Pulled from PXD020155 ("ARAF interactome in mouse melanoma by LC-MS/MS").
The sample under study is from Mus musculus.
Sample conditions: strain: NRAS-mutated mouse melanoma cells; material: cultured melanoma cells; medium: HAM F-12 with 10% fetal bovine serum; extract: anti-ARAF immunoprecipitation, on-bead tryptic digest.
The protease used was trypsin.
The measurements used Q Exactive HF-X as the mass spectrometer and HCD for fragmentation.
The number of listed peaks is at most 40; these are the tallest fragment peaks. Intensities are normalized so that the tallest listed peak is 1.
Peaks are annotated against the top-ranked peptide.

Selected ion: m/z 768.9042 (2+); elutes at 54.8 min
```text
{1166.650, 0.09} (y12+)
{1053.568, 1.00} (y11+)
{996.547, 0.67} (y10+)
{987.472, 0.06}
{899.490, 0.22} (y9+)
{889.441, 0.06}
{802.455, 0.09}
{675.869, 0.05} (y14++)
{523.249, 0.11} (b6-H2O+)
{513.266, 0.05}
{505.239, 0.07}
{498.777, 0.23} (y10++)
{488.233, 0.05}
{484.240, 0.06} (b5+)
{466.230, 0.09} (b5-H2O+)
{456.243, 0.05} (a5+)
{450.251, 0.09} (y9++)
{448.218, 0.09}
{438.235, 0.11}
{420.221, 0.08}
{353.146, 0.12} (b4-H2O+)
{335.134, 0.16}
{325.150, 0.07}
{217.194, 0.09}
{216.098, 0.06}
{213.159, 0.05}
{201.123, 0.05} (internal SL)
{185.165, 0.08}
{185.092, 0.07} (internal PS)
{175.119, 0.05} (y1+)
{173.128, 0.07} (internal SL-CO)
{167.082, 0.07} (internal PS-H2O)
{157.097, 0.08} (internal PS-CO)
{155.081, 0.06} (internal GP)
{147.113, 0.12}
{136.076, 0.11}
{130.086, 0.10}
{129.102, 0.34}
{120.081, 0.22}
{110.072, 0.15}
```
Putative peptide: EGPSLGPPPAASTLSR
Assignment confidence: probable
Competing matches: none
PTMs: none | Elemental formula: C66H109N19O23 | Monoisotopic mass: 1535.7944 Da | Intensity explained: 60% | Cleavages seen: 6 of 15 | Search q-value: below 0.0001 | Source protein: E3 ubiquitin-protein ligase BRE1B (Rnf40, Q3U319) | Protein positions: 618-633 | Organism: Mus musculus | Neutral mass: 1535.794 Da | Order taken from the database: E1-G2, P3-S4, P8-S15